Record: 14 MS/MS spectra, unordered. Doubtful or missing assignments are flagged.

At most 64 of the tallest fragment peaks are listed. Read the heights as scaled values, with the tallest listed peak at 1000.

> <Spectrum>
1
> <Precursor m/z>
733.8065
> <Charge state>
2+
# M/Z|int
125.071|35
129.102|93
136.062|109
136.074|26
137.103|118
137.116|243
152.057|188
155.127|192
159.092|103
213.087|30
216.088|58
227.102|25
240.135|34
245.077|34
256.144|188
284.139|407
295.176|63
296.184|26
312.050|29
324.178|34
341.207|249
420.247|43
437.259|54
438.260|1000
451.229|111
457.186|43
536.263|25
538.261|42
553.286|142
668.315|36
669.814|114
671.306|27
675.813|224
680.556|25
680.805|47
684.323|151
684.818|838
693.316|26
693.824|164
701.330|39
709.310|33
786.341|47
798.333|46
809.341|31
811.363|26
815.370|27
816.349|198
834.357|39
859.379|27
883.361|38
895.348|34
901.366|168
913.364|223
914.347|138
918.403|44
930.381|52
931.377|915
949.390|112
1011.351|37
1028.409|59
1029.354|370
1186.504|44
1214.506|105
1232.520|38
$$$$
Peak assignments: 155.127 y1+ +K(+8), 341.207 y2+ +W, 438.260 y3+ +P, 553.286 y4+ +D, 668.315 y5+ +D, 918.403 y7+ +SY, 295.176 b2+ +R(+10)Q, 1029.354 b8+, 137.116 y1-H2O+, 324.178 y2-NH3+, 420.247 y3-H2O+, 536.263 y4-NH3+, 451.229 b4-H3PO4+, 538.261 b5-H3PO4+, 701.330 b6-H3PO4+, 816.349 b7-H3PO4+, 931.377 b8-H3PO4+, 1011.351 b8-H2O+, 1214.506 b10-H3PO4+, 684.818 precursor-H3PO4++, 213.087 internal DP, 256.144 internal PW-CO, 284.139 internal PW, 136.074 imm(Y), 159.092 imm(W), 296.184 b2+ iso1
Peptide candidates:
#1 R(+10)QSS(ph)SYDDPWK(+8) | 0.60
#2 R(+10)QS(ph)SSYDDPWK(+8) | 0.30
Positional isomers that this scan does not fully resolve.
Source protein: RalBP1-associated Eps domain-containing protein 1 (REPS1, Q96D71)

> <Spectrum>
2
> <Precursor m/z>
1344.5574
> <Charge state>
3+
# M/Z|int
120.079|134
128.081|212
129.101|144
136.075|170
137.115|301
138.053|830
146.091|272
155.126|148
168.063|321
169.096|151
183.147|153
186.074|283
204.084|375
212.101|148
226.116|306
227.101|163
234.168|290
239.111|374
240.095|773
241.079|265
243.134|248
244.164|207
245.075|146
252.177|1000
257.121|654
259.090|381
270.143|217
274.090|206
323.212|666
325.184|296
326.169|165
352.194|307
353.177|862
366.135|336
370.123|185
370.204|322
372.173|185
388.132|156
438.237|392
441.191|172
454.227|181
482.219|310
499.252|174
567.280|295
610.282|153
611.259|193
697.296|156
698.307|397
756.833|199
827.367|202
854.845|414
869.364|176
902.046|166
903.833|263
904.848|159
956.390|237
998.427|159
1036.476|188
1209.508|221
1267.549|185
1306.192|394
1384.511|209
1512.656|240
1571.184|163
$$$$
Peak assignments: no assignments
Peptide candidates: no confident match

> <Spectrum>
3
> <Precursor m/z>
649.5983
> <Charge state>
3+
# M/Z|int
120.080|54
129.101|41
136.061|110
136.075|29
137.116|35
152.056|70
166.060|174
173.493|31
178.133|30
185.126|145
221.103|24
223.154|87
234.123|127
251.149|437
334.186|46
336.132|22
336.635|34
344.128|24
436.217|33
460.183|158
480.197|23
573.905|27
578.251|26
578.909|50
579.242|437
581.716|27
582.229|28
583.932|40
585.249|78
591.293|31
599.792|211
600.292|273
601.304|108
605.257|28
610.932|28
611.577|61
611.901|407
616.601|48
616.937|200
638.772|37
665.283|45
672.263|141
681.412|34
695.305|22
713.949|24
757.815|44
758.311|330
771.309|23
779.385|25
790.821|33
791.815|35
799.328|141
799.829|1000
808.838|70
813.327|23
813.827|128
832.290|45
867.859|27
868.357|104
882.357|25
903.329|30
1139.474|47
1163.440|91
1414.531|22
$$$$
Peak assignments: 185.126 y1+ +R(+10), 460.183 y3+ +C(cam)D, 672.263 y5+ +PD, 336.635 y5++, 832.290 y6+ +C(cam), 903.329 y7+ +A, 1163.440 y9+ +PY, 582.229 y9++, 665.283 y10++ +R(+10), 758.311 y12++ +GE, 611.901 y14+++ +HT(ph), 251.149 b2+ +IH, 799.829 y13-H3PO4++, 868.357 y14-H3PO4++, 334.186 b3-H3PO4+, 223.154 a2+, 616.937 precursor-H3PO4+++, 136.075 imm(Y)
Peptide candidates:
#1 IHT(ph)GER(+10)PYAC(cam)PDC(cam)DR(+10) | 0.99
Precursor error: +0.8 ppm; Source protein: DNA-binding protein REPIN1 (REPIN1, Q9BWE0); Order not fixed by the main ion series: G4-E5, P7-Y8, P11-D12, C13-D14

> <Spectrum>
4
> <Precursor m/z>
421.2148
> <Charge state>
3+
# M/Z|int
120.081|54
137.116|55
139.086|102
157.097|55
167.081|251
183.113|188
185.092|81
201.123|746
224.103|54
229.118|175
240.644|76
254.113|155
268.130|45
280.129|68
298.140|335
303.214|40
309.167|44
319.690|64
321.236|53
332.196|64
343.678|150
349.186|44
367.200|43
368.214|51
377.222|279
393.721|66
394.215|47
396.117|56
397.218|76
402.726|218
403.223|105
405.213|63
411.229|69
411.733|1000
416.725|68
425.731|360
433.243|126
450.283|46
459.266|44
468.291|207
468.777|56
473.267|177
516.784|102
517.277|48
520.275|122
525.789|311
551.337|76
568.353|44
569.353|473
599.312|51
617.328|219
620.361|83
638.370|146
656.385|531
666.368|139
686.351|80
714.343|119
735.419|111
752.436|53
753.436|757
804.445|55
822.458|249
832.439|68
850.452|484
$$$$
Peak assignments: 321.236 y2+ +R(+10)K(+8), 569.353 y4+ +TF, 656.385 y5+ +S, 753.436 y6+ +P, 377.222 y6++, 229.118 b2+ +ID, 137.116 y1-H2O+, 551.337 y4-H2O+, 638.370 y5-H2O+, 319.690 y5-H2O++, 735.419 y6-H2O+, 368.214 y6-H2O++, 822.458 y7-H3PO4+, 411.733 y7-H3PO4++, 525.789 y9-H3PO4++, 201.123 a2+, 157.097 internal PS-CO, 167.081 internal PS-H2O, 185.092 internal PS, 396.117 internal DIS(ph), 599.312 internal PSTFR(+10), 120.081 imm(F)
Peptide candidates:
#1 IDIS(ph)PSTFR(+10)K(+8) | 0.99
Precursor error: -0.7 ppm; Source protein: Thyroid hormone receptor-associated protein 3 (THRAP3, Q9Y2W1); Order not fixed by the main ion series: I1-D2, I3-S4, T7-F8, R9-K10

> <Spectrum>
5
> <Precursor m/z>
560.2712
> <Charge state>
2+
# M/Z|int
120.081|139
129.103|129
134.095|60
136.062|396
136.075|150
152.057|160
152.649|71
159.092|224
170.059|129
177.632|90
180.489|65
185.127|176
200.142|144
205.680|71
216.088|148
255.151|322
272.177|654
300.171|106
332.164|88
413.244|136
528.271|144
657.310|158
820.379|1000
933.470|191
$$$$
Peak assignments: 185.127 y1+ +R(+10), 413.244 y3+ +VE, 528.271 y4+ +D, 657.310 y5+ +E, 820.379 y6+ +Y, 933.470 y7+ +I, 300.171 b2+ +WI, 272.177 a2+, 136.075 imm(Y), 159.092 imm(W)
Peptide candidates:
#1 WIYEDVER(+10) | 0.99
Precursor error: +0.6 ppm; Source protein: Calumenin (CALU, O43852); Order not fixed by the main ion series: V6-E7

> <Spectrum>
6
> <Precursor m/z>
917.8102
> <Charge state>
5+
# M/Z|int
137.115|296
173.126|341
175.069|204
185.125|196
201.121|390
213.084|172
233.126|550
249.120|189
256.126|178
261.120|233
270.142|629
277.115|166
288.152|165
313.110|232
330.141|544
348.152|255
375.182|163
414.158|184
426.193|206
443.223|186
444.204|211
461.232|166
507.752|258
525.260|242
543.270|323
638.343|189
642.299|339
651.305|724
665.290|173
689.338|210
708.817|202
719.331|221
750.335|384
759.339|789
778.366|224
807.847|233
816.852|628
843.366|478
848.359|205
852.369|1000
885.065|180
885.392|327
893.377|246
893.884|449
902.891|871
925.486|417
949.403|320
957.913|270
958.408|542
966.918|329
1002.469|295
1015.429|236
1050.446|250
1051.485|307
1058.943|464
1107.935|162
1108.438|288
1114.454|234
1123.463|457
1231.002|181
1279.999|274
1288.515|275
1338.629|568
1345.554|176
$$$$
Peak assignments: no assignments
Peptide candidates: no reliable match

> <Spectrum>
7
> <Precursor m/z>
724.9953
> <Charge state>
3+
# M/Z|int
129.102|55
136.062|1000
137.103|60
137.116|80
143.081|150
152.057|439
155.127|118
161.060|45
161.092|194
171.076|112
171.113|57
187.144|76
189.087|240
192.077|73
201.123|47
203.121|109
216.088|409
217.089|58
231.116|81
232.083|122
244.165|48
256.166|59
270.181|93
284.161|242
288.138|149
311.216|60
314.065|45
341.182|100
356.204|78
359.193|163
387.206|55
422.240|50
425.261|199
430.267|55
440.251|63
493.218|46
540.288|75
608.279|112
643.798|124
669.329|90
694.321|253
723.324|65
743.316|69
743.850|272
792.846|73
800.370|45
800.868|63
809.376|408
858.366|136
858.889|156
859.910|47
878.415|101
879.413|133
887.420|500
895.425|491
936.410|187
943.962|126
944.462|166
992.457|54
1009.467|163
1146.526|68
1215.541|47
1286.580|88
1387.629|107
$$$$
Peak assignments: 155.127 y1+ +K(+8), 311.216 y3+ +GV, 425.261 y4+ +N, 540.288 y5+ +D, 669.329 y6+ +E, 895.425 y8+ +PE, 1009.467 y9+ +N, 1146.526 y10+ +H, 743.316 y13++ +TAS(ph), 792.846 y14++ +V, 858.366 y15++ +M, 936.410 y17++ +GV, 189.087 b2+ +ST, 359.193 b4+ +IG, 137.116 y1-H2O+, 1215.541 y11-H3PO4+, 608.279 y11-H3PO4++, 1286.580 y12-H3PO4+, 643.798 y12-H3PO4++, 1387.629 y13-H3PO4+, 694.321 y13-H3PO4++, 809.376 y15-H3PO4++, 887.420 y17-H3PO4++, 943.962 y18-H3PO4++, 171.076 b2-H2O+, 284.161 b3-H2O+, 341.182 b4-H2O+, 440.251 b5-H2O+, 161.092 a2+, 171.113 internal IG, 201.123 internal VT, 203.121 internal VM-CO, 231.116 internal VM, 270.181 internal IGV, 288.138 internal GVM, 387.206 internal GVMV, 944.462 y18-H3PO4++ iso1
Peptide candidates:
#1 STIGVMVTAS(ph)HNPEEDNGVK(+8) | 0.98
Precursor error: -0.4 ppm; Source protein: Phosphoacetylglucosamine mutase (PGM3, O95394); Order not fixed by the main ion series: S1-T2, T8-S10, P13-E14, G18-V19

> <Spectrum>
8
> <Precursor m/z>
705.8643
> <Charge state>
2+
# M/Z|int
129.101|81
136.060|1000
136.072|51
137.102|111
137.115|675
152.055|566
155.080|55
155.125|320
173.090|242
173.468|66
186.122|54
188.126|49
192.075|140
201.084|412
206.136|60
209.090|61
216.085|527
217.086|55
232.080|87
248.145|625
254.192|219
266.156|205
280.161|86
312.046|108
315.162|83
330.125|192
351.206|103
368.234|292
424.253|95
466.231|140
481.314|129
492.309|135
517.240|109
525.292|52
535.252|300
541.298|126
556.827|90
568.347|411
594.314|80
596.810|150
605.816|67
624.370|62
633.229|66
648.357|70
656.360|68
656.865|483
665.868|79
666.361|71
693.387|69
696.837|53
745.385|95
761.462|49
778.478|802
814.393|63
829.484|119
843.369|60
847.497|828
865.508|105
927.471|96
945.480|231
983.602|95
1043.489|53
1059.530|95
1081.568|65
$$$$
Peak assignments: 155.125 y1+ +K(+8), 254.192 y2+ +V, 368.234 y3+ +N, 481.314 y4+ +I, 568.347 y5+ +S, 778.478 y7+ +PI, 945.480 y8+ +S(ph), 541.298 y9++ +K(+8), 605.816 y10++ +E, 201.084 b2+ +AE, 330.125 b3+ +E, 466.231 b4+ +K(+8), 633.229 b5+ +S(ph), 843.369 b7+ +PI, 1043.489 b9+ +SI, 137.115 y1-H2O+, 351.206 y3-NH3+, 761.462 y7-NH3+, 847.497 y8-H3PO4+, 927.471 y8-H2O+, 424.253 y8-H3PO4++, 983.602 y9-H3PO4+, 492.309 y9-H3PO4++, 556.827 y10-H3PO4++, 596.810 y10-H2O++, 535.252 b5-H3PO4+, 745.385 b7-H3PO4+, 1059.530 b10-H3PO4+, 173.090 a2+, 656.865 precursor-H3PO4++, 248.145 internal EK(+8)-H2O, 266.156 internal EK(+8), 315.162 internal SIN, 525.292 internal PISIN, 624.370 internal PISINV
Peptide candidates:
#1 AEEK(+8)S(ph)PISINVK(+8) | 0.99
Precursor error: +0.2 ppm; Source protein: Cyclin-L1 (CCNL1, Q9UK58); Order not fixed by the main ion series: A1-E2, P6-I7

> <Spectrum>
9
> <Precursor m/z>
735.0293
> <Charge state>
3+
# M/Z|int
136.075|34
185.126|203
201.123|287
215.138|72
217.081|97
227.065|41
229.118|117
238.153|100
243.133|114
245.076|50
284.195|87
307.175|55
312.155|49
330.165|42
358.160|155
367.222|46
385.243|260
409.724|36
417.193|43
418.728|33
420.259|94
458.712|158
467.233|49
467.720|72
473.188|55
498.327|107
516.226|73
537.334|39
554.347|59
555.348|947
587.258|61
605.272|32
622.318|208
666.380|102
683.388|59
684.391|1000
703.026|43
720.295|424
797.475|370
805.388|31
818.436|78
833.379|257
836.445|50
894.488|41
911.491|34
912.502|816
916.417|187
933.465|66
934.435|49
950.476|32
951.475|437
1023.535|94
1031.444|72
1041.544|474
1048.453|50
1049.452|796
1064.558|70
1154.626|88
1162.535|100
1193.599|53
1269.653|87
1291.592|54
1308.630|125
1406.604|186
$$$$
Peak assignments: 185.126 y1+ +R(+10), 284.195 y2+ +V, 385.243 y3+ +T, 498.327 y4+ +L, 555.348 y5+ +G, 684.391 y6+ +E, 797.475 y7+ +I, 912.502 y8+ +D, 1041.544 y9+ +E, 1154.626 y10+ +L, 1269.653 y11+ +D, 238.153 b2+ +R(+10)A, 605.272 b5+ +S(ph)LS, 720.295 b6+ +D, 833.379 b7+ +L, 417.193 b7++, 467.720 b8++ +T, 1049.452 b9+ +D, 1162.535 b10+ +L, 1406.604 b12+ +ED, 537.334 y5-H2O+, 666.380 y6-H2O+, 894.488 y8-H2O+, 1023.535 y9-H2O+, 307.175 b3-H3PO4+, 420.259 b4-H3PO4+, 587.258 b5-H2O+, 622.318 b6-H3PO4+, 836.445 b8-H3PO4+, 916.417 b8-H2O+, 418.728 b8-H3PO4++, 458.712 b8-H2O++, 951.475 b9-H3PO4+, 1031.444 b9-H2O+, 516.226 b9-H2O++, 1064.558 b10-H3PO4+, 1193.599 b11-H3PO4+, 1308.630 b12-H3PO4+, 805.388 a7+, 201.123 internal LS, 215.138 internal LT, 217.081 internal TD, 227.065 internal ED-H2O, 229.118 internal DL, 243.133 internal LE, 245.076 internal ED, 312.155 internal DLT-H2O, 330.165 internal DLT, 358.160 internal DLE, 473.188 internal DLED
Peptide candidates:
#1 R(+10)AS(ph)LSDLTDLEDIEGLTVR(+10) | 0.95
Precursor error: -1.1 ppm; Source protein: E3 ubiquitin-protein ligase rififylin (RFFL, Q8WZ73); Order not fixed by the main ion series: R1-A2, S3-S5

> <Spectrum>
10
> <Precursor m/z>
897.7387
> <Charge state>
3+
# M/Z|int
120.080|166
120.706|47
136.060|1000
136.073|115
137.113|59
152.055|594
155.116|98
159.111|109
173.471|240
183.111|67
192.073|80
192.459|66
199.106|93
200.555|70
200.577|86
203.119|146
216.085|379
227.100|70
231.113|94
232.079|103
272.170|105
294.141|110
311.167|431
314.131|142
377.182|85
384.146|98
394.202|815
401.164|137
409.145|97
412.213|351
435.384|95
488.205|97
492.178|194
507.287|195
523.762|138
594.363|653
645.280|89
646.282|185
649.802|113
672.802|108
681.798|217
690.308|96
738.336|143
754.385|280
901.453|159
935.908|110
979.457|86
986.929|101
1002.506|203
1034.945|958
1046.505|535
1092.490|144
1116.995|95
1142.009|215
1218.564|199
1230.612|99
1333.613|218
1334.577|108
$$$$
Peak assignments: 594.363 y5+, 754.385 y6+ +C(cam), 901.453 y7+ +F, 1002.506 y8+ +T, 1218.564 y10+ +TD, 1333.613 y11+ +D, 935.908 y16++, 1034.945 y18++ +PT, 1142.009 y20++ +TL, 409.145 b3+ +S(ph)LQ, 183.111 b2-H3PO4+, 311.167 b3-H3PO4+, 412.213 b4-H3PO4+, 492.178 b4-H2O+, 314.131 internal PTD, 401.164 internal PTDS, 120.080 imm(F)
Peptide candidates:
#1 S(ph)LQTLPTDSSTFDTDTFC(cam)PPRPK | 0.99
Precursor error: +0.3 ppm; Source protein: Mitochondrial dynamics protein MIEF1 (MIEF1, Q9NQG6); Order not fixed by the main ion series: S1-Q3, T4-L5, P6-T7, D8-F12, T14-D15, P19-K23

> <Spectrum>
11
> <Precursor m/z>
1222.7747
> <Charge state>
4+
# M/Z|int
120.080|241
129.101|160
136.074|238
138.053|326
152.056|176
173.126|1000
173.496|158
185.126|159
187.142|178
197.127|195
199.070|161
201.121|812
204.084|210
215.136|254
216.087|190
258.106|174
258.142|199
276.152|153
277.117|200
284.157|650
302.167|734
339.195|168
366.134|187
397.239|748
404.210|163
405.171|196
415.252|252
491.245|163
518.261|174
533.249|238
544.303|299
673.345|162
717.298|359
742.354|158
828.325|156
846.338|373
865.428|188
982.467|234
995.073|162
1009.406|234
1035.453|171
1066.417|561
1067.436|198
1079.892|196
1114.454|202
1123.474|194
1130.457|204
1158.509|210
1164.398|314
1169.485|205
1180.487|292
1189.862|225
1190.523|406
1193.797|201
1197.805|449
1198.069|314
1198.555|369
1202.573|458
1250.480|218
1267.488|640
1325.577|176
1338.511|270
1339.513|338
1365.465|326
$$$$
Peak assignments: no assignments
Peptide candidates: unidentified

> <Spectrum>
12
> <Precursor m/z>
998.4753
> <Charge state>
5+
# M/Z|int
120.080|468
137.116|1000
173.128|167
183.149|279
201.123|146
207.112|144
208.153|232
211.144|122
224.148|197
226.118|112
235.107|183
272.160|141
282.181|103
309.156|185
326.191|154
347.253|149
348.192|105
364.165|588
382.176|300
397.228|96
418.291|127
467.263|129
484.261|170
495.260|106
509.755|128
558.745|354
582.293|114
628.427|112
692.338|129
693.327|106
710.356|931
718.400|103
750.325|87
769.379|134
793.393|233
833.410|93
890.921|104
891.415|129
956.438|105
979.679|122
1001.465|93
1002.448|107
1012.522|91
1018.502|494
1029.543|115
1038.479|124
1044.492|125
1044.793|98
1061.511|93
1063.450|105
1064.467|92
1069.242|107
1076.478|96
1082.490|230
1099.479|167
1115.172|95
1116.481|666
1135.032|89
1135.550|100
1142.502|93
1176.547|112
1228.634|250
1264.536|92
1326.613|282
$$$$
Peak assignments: no assignments
Peptide candidates: no reliable match

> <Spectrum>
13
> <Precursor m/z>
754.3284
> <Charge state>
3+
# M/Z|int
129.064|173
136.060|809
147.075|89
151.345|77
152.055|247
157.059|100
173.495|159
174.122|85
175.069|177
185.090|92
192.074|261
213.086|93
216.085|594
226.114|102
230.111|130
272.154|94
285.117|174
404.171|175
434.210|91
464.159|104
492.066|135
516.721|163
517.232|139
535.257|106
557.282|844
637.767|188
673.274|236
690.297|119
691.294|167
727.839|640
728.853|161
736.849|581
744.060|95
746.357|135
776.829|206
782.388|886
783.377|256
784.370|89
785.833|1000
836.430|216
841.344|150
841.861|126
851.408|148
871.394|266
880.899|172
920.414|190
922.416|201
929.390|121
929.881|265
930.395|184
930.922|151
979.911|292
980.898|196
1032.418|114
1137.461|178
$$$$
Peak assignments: 272.154 y2+ +SR(+10), 557.282 y5+ +PST, 782.388 y7+ +PQ, 1137.461 y10+ +TSS(ph), 637.767 y11++ +H, 673.274 y12++ +A, 785.833 y15++ +PGA, 929.390 y18++ +GTE, 979.911 y19++ +T, 175.069 b2+ +SS, 404.171 b4+ +QT, 851.408 y8-H3PO4+, 736.849 y15-H3PO4++, 776.829 y15-H2O++, 841.344 y16-H2O++, 930.922 y19-H3PO4++, 157.059 b2-H2O+, 285.117 b3-H2O+, 147.075 a2+, 129.064 internal GA, 185.090 internal PS, 226.114 internal PQ, 230.111 internal QT, 434.210 internal PGAAH, 535.257 internal PGAAHT, 929.881 y18++ iso1, 930.395 y18++ iso2
Peptide candidates:
#1 SSQTGTEPGAAHTSS(ph)PQPSTSR(+10) | 0.90
Precursor error: +0.0 ppm; Source protein: Activating molecule in BECN1-regulated autophagy protein 1 (AMBRA1, Q9C0C7); Order not fixed by the main ion series: G5-E7, P8-A10, T13-S15, P16-Q17, P18-T20, S21-R22

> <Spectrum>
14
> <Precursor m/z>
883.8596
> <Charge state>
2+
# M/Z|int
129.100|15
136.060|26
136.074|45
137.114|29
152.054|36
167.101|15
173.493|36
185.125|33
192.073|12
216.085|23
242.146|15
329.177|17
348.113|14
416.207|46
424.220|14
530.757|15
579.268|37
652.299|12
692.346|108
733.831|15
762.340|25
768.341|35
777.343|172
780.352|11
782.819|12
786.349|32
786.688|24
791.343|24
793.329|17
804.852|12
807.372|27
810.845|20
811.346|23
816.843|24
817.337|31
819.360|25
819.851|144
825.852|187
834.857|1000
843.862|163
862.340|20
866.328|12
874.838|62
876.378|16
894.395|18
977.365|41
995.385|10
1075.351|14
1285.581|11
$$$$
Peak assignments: 185.125 y1+ +R(+10), 242.146 y2+ +G, 329.177 y3+ +S, 416.207 y4+ +S, 579.268 y5+ +Y, 692.346 y6+ +L, 807.372 y7+ +D, 894.395 y8+ +S, 530.757 y9++ +R(+10), 782.819 y13++, 1075.351 b9+, 876.378 y8-H2O+, 652.299 y12-H3PO4++, 733.831 y13-H3PO4++, 777.343 y14-H3PO4++, 817.337 y14-H2O++, 348.113 b3-H2O+, 862.340 b8-H3PO4+, 977.365 b9-H3PO4+, 834.857 precursor-H3PO4++, 874.838 precursor-H2O++, 136.074 imm(Y)
Peptide candidates:
#1 DSYSSS(ph)R(+10)SDLYSSGR(+10) | 0.35
#2 DSYSS(ph)SR(+10)SDLYSSGR(+10) | 0.25
#3 DSYS(ph)SSR(+10)SDLYSSGR(+10) | 0.20
#4 DSYSSSR(+10)S(ph)DLYSSGR(+10) | 0.15
Positional isomers that this scan does not fully resolve.
Source protein: RNA-binding motif protein, X chromosome (RBMX, P38159)

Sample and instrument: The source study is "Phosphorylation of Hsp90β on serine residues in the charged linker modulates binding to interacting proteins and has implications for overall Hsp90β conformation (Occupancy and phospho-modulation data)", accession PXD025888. Source species: Homo sapiens. MS used: Orbitrap Fusion.